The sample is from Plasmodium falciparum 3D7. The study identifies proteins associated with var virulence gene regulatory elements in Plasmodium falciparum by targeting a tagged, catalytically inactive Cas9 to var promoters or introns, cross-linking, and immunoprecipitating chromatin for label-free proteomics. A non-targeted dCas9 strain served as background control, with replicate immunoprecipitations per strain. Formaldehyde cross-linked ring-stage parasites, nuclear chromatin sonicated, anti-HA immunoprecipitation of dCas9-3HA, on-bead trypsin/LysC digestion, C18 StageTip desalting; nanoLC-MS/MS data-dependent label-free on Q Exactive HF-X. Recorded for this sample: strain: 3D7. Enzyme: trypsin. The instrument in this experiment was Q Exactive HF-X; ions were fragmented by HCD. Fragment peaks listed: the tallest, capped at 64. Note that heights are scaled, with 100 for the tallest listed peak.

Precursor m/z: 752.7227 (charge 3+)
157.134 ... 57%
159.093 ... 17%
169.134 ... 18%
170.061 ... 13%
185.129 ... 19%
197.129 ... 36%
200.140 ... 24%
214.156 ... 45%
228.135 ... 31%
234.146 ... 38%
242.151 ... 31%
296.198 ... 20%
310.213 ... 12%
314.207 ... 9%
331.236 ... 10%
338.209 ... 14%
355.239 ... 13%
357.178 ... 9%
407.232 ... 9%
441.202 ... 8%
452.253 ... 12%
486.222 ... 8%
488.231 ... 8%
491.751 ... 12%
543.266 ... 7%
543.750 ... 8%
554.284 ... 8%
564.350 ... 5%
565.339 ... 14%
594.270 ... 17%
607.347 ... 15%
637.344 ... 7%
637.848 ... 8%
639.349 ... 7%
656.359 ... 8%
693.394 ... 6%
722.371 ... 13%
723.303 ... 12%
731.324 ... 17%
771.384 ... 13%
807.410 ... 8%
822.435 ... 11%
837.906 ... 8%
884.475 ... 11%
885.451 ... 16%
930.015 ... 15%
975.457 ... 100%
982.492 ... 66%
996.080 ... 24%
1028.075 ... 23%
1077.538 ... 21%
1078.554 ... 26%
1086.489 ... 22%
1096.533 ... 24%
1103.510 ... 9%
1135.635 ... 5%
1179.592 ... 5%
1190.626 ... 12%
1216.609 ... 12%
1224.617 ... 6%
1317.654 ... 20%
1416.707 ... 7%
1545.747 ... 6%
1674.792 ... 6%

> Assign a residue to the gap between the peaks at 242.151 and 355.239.
A difference of 113.088 is observed; it matches leucine or isoleucine (L/I), residue mass 113.084.

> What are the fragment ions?
234.15 is y2, 594.27 is y6, 731.32 is y7, 975.46 is y9, 488.23 is y9^2, 1103.51 is y10, 1216.61 is y11, 1317.65 is y12, 1416.71 is y13, 1545.75 is y14, 1674.79 is y15, 837.91 is y15^2, 242.15 is b2, 355.24 is b3, 1086.49 is y10-17, 543.75 is y10-17^2, 885.45 is y16-18^2, 338.21 is b3-17, 452.25 is b4-17, 564.35 is b5-18, 565.34 is b5-17, 693.39 is b6-18, 822.44 is b7-18, 1135.64 is b10-18, 214.16 is a2, 200.14 is internal-IN-28, 228.14 is internal-IN, 296.20 is internal-VTL-18, 314.21 is internal-VTL, 357.18 is internal-NIE, 486.22 is internal-NIEE

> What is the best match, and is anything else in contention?
QLINIEEVTLQPFHSASDSK (99%)

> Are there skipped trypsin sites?
It has none.